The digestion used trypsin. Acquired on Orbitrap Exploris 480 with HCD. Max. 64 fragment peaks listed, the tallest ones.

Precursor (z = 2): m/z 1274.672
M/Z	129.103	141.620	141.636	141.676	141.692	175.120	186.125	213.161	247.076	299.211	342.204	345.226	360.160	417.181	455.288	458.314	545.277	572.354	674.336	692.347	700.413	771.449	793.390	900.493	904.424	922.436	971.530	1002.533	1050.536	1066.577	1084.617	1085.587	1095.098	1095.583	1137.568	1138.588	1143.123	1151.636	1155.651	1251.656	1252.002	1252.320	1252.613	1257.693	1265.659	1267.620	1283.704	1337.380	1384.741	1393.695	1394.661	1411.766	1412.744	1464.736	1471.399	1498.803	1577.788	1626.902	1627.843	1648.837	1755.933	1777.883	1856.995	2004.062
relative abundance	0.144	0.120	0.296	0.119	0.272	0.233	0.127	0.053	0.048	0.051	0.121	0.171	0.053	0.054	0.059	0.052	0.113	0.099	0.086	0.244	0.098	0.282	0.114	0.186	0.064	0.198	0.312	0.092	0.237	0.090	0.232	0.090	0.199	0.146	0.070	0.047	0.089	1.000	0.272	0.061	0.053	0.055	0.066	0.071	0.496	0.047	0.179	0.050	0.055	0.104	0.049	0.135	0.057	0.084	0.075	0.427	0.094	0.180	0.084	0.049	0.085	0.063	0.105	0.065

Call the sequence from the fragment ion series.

The neutral mass is 2547.329 Da for the 2+ precursor at m/z 1274.672.

From a start of water plus a proton (19.018), the y ions read from the C-terminal end:
y1 175.120: +156.102 = R
y3 345.226: +170.106 = a gap that may be A + V, or G + L/I (this step gives no order)
y4 458.314: +113.088 = L/I
y5 572.354: +114.040 = N
y6 700.413: +128.059 = Q
y7 771.449: +71.036 = A
y8 900.493: +129.044 = E
y9 971.530: +71.037 = A
y10 1084.617: +113.087 = L/I
y11 1155.651: +71.034 = A
y12 1283.704: +128.053 = Q
y13 1411.766: +128.062 = Q
y14 1498.803: +87.037 = S
y15 1626.902: +128.099 = K
y16 1755.933: +129.031 = E
y17 1856.995: +101.062 = T
y18 2004.062: +147.067 = F
Taking the last y ion from MH+ leaves 544.27 = a gap, left open

From the N-terminus, the b series, with one proton (1.007) as its origin:
b2 247.076: +246.069 = a gap that may be D + M (this step gives no order)
b3 360.160: +113.084 = L/I
b4 417.181: +57.021 = G
b5 545.277: +128.096 = K
b6 692.347: +147.070 = F
b7 793.390: +101.043 = T
b8 922.436: +129.046 = E
b9 1050.536: +128.100 = K
b10 1137.568: +87.032 = S
b12 1393.695: +256.127 = a mass that would fit Q + Q
b13 1464.736: +71.041 = A
b 1777.883: +313.147 = a gap, left open

Combined: [gap 246.069]LGKFTEKSQQALAEAQNL[gap 170.106]R. These steps give only the mass of each gap. Mass does not tell L from I, so L stands for either.

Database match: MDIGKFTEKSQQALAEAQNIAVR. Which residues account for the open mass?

MD accounts for the 246.069 gap (calc. 246.067).
AV accounts for the 170.106 gap (calc. 170.106).
Total: 2547.312 Da calculated, 2547.329 Da from the precursor.

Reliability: 99%
Peak annotations:
* 175.120 = y1
* 345.226 = y3
* 458.314 = y4
* 572.354 = y5
* 700.413 = y6
* 771.449 = y7
* 900.493 = y8
* 971.530 = y9
* 1084.617 = y10
* 1155.651 = y11
* 1283.704 = y12
* 1411.766 = y13
* 1498.803 = y14
* 1626.902 = y15
* 1755.933 = y16
* 1856.995 = y17
* 2004.062 = y18
* 1002.533 = y18++
* 1066.577 = y19++
* 1095.098 = y20++
* 1151.636 = y21++
* 247.076 = b2
* 360.160 = b3
* 417.181 = b4
* 545.277 = b5
* 692.347 = b6
* 793.390 = b7
* 922.436 = b8
* 1050.536 = b9
* 1137.568 = b10
* 1393.695 = b12
* 1464.736 = b13
* 1648.837 = b15
* 1777.883 = b16
* 1143.123 = y21-NH3++
* 674.336 = b6-H2O
* 904.424 = b8-H2O
* 1265.659 = prec-H2O++
* 186.125 = int. GK
* 299.211 = int. IGK